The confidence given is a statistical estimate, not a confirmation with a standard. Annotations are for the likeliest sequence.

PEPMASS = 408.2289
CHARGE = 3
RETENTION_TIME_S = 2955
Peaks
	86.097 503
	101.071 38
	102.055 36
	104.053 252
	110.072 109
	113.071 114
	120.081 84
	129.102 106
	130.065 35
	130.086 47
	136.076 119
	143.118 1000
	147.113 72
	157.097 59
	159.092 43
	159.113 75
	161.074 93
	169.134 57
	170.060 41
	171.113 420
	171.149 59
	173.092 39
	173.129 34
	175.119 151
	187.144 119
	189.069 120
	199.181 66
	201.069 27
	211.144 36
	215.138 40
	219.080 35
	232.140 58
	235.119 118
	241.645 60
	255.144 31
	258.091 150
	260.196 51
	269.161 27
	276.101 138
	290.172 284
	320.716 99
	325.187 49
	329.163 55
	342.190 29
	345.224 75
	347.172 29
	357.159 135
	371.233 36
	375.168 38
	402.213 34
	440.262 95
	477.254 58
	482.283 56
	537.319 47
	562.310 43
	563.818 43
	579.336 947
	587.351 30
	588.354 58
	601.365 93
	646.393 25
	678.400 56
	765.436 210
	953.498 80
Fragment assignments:
175.119 → y1 +R
232.140 → y2 +G
345.224 → y3 +L
482.283 → y4 +H
241.645 → y4++
579.336 → y5 +P
290.172 → y5++
678.400 → y6 +V
765.436 → y7 +S
953.498 → y9 +GM
477.254 → y9++
171.113 → b2 +AV
562.310 → y5-NH3
143.118 → a2
129.102 → internal-VG-CO
157.097 → internal-VG
161.074 → internal-GM-CO
189.069 → internal-GM
201.069 → internal-MS-H2O
219.080 → internal-MS
235.119 → internal-PH
258.091 → internal-GMS-H2O
276.101 → internal-GMS
375.168 → internal-VGMS
86.097 → imm(L/I)
104.053 → imm(M)
110.072 → imm(H)
Candidate sequences:
1. AVVGMSVPHLGR: very high
Modified residues: none; Formula: C53H91N17O14S; Calculated mass: 1221.6652 Da; Protein: Epoxide hydrolase (MXAN_1644, Q1DBS7); Species: Myxococcus xanthus; Measured neutral mass: 1221.665 Da

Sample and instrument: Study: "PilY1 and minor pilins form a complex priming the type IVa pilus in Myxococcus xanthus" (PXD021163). The sample was taken from Myxococcus xanthus DK 1622. The study asks how PilY1 and four minor pilins contribute to type IVa pilus extension in Myxococcus xanthus. Label-free proteomics was used on whole-cell extracts of cells grown on CTT agar and on pull-downs of tagged PilY1.3 or PilW3 against tagged GFP controls, to find interaction partners within the pilus machine. The sample: strain: DK1622 derivative. The enzyme used for digestion was trypsin. MS/MS acquired on Q Exactive.